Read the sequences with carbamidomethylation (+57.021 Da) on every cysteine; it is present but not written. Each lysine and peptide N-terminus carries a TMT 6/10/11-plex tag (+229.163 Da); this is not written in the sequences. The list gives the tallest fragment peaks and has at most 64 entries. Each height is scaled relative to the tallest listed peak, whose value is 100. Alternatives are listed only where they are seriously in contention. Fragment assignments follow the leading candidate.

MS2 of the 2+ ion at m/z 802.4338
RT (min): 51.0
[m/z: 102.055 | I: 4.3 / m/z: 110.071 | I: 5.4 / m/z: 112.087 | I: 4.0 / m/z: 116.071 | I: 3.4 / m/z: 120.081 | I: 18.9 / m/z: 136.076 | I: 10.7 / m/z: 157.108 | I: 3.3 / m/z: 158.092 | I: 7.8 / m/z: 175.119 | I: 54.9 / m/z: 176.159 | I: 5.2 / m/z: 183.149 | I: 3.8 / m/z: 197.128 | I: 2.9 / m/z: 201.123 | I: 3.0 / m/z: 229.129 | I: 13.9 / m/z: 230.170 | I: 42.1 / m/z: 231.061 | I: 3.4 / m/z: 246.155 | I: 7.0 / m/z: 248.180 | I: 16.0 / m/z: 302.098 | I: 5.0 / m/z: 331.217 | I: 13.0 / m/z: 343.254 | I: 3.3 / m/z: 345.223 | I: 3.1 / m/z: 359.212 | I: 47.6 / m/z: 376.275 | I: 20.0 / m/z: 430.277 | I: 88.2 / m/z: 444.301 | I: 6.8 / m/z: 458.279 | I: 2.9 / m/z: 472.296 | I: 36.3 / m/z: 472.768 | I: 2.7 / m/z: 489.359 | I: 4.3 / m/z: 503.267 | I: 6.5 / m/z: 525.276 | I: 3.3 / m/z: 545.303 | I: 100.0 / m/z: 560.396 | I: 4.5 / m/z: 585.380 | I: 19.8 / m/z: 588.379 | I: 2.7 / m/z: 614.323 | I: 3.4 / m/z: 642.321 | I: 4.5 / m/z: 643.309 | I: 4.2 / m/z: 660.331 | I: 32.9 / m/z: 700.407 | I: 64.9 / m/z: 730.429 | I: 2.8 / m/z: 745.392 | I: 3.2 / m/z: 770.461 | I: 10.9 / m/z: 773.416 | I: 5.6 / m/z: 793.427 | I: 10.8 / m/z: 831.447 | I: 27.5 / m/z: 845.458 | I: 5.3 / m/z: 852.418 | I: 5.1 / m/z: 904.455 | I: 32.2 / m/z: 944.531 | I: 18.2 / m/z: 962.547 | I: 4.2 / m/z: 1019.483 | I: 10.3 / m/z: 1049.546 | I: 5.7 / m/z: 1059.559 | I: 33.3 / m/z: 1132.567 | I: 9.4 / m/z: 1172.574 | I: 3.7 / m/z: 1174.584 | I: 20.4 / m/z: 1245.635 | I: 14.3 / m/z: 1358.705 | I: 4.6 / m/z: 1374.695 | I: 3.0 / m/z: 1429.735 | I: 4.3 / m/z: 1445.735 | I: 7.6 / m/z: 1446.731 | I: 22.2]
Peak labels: 175.119 y1 +R, 246.155 y2 +A, 430.277 y4 +AI, 545.303 y5 +D, 660.331 y6 +N[+0.9840], 773.416 y7 +L, 904.455 y8 +M, 1019.483 y9 +D, 1132.567 y10 +L, 359.212 b1 +E, 472.296 b2 +L, 585.380 b3 +L, 700.407 b4 +D, 831.447 b5 +M, 944.531 b6 +L, 1059.559 b7 +N[+0.9840], 1174.584 b8 +D, 1358.705 b10 +AI, 1429.735 b11 +A, 157.108 y1-H2O, 158.092 y1-NH3, 229.129 y2-NH3, 642.321 y6-H2O, 643.309 y6-NH3, 614.323 y11-H2O++, 331.217 a1, 444.301 a2, 793.427 precursor-H2O++, 231.061 int(N[+0.9840]D), 302.098 int(N[+0.9840]DA), 102.055 imm E, 112.087 imm R-NH3, 230.170 whole tag
Leading candidate: ELLDMLN[+0.9840]DAIAR
Probability: 99%
Elemental formula: C66[13C]4H119N16[15N]O23S
Mass error: +2.5 ppm
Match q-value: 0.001
Protein: Bacterioferritin (DQK91_04480, A0A6P1ZNE3)
Position in protein: 10-21
Order not shown by the fragments: A9-I10

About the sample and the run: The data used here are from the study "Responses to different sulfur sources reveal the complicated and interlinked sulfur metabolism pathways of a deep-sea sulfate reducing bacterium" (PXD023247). Sample organism: Oceanidesulfovibrio marinus. Sample details: run type: fraction series; strain: CS1; material: cells. Digestion was done with trypsin. Instrument used: Q Exactive Plus. Fragmentation used: HCD.